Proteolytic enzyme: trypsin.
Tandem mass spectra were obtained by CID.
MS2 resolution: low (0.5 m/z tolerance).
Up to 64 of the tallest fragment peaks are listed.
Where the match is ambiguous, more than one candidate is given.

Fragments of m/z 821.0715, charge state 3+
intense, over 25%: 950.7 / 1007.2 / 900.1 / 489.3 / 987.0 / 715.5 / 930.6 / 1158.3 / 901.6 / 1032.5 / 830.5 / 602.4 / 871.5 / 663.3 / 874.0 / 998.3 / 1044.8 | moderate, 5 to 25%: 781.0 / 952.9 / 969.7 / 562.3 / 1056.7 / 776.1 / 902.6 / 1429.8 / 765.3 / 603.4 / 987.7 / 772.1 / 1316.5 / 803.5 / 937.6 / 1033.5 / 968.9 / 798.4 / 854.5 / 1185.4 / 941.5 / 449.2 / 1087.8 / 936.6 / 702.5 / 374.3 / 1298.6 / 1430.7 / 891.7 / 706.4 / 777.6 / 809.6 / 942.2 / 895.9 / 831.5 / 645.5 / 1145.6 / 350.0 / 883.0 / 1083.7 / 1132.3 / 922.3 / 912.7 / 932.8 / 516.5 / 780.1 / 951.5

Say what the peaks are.
y3: 374.3
y4: 489.3
y5: 602.4
y7: 830.5
y8: 901.6
y9: 1032.5
y10: 1145.6
y15++: 871.5
y16++: 900.1
y17++: 950.7
y18++: 1007.2
y19++: 1056.7
b3: 350.0
b4: 449.2
b5: 562.3
b6: 663.3
b12: 1316.5
b13: 1429.8
b14++: 781.0
b16++: 874.0
b17++: 930.6
b18++: 987.0
b19++: 1044.8
b21++: 1158.3
b12-H2O: 1298.6
b13-H2O++: 706.4
b14-H2O++: 772.1
y6 or b13++: 715.5
y7 isotope: 831.5
y8 isotope: 902.6
y9 isotope: 1033.5
b13 isotope: 1430.7

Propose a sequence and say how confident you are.
* ADYVLTGGNYDFLMADLLDNLK | 0.99

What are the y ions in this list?
y3, y4, y5, y7, y8, y9, y10, y15, y16, y17, y18 and y19.

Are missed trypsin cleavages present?
None.